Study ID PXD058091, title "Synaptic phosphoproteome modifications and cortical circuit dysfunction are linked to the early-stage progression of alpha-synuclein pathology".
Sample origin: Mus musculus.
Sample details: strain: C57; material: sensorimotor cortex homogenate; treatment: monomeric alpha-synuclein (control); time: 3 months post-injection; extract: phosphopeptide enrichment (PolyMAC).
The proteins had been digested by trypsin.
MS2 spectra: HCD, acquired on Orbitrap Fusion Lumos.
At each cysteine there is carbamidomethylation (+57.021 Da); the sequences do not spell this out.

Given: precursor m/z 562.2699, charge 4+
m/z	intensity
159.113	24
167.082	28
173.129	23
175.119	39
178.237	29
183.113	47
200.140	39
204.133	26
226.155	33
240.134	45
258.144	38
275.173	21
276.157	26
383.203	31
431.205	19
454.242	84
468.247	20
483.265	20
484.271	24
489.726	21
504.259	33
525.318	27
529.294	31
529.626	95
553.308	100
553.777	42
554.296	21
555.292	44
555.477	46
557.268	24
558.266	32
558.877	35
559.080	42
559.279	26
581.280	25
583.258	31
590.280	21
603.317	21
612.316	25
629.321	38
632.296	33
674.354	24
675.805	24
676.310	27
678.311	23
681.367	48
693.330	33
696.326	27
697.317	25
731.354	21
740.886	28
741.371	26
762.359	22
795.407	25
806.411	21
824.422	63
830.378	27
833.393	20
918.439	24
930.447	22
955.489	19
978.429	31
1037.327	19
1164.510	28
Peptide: RPEAVQNTSVDASEDQKDEK (99%)
Modified residues: none
Molecular formula: C90H148N28O39
Bonds covered: 12 of 19
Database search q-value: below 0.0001
Order not shown by the fragments: P2-E3, D11-A12, S13-E14, D15-D18, E19-K20
Fragment ions:
ion	m/z
y2-H2O	258.14
y2	276.16
b3	383.20
b4	454.24
y8^2+	489.73
b5	553.31
b11-H2O^2+	590.28
y5-H2O	629.32
y11^2+	632.30
y12^2+	675.81
y12^2+ iso1	676.31
b6	681.37
y19^3+	697.32
y6	762.36
b7	795.41
y8	978.43
y10	1164.51